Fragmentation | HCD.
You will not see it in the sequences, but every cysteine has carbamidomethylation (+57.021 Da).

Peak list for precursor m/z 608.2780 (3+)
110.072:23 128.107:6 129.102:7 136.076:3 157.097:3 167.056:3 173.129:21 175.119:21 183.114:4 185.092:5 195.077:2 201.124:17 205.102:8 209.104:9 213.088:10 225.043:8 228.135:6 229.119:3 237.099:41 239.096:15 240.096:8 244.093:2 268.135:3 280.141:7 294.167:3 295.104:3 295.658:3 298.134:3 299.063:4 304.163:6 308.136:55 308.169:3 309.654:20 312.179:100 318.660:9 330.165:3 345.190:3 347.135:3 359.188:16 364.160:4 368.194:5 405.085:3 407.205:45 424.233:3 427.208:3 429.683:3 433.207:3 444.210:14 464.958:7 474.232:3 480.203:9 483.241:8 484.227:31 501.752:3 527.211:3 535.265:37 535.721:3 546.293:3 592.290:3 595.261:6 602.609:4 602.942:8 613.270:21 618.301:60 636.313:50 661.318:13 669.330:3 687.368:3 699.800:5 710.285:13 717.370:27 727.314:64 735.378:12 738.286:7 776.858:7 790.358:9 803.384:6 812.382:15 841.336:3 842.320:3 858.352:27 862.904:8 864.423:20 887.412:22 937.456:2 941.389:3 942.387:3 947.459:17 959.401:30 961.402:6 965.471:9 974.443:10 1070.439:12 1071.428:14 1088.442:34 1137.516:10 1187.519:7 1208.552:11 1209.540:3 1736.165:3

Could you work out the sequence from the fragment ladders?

Converting the precursor at m/z 608.2780 (3+) to neutral mass gives 1821.812 Da.

y ladder, starting at 19.018 for water plus a proton, read from the C-terminus:
y1 175.119: +156.101 = R
y2 312.179: +137.060 = H
y3 427.208: +115.029 = D
y4 484.227: +57.019 = G
y5 613.270: +129.043 = E
y6 727.314: +114.044 = N
y7 858.352: +131.038 = M
y8 959.401: +101.049 = T
y9 1088.442: +129.041 = E
y10 1187.519: +99.077 = V
From the last y ion up to MH+: 635.30 = a gap that this step does not resolve

b series, N-terminal residue first, counted from a proton (1.007):
b ion 237.099: +236.092 = a gap that this step does not resolve
b ion 308.136: +71.037 = A
b ion 407.205: +99.069 = V
b ion 535.265: +128.060 = Q
b ion 636.313: +101.048 = T
b ion 735.378: +99.065 = V
b ion 864.423: +129.045 = E
b ion 965.471: +101.048 = T

The steps fix {236.092}AVQTVETMNEGDHR, where a mass stands for residues that they leave open.

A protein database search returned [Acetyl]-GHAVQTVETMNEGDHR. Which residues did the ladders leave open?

236.092: [Acetyl]-GH, 236.091 by calculation
Total: 1821.806 Da calculated, 1821.812 Da from the precursor.

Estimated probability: 99%
Ion assignments: 110.07 (H immonium), 173.13 (internal-TV-CO), 175.12 (y1), 183.11 (internal-TV-H2O), 201.12 (internal-TV), 205.10 (y3-H2O(2+)), 209.10 (a2), 228.14 (internal-VQ), 229.12 (internal-VE), 237.10 (b2), 244.09 (internal-NE), 268.14 (b5(2+)), 280.14 (a3), 294.17 (y2-H2O), 298.13 (y5-H2O(2+)), 308.14 (b3), 309.65 (b6-H2O(2+)), 312.18 (y2), 318.66 (b6(2+)), 330.17 (internal-TVE), 359.19 (b7-H2O(2+)), 364.16 (y6(2+)), 368.19 (b7(2+)), 407.21 (b4), 427.21 (y3), 429.68 (y7(2+)), 474.23 (b9-H2O(2+)), 480.20 (y8(2+)), 483.24 (b9(2+)), 484.23 (y4), 535.27 (b5), 535.72 (y9-H2O(2+)), 595.26 (y5-H2O), 613.27 (y5), 618.30 (b6-H2O), 636.31 (b6), 710.29 (y6-NH3), 717.37 (b7-H2O), 727.31 (y6), 735.38 (b7), 858.35 (y7), 864.42 (b8), 941.39 (y8-H2O), 942.39 (y8-H2O M+1), 947.46 (b9-H2O), 959.40 (y8), 965.47 (b9), 1070.44 (y9-H2O), 1071.43 (y9-NH3), 1088.44 (y9), 1187.52 (y10)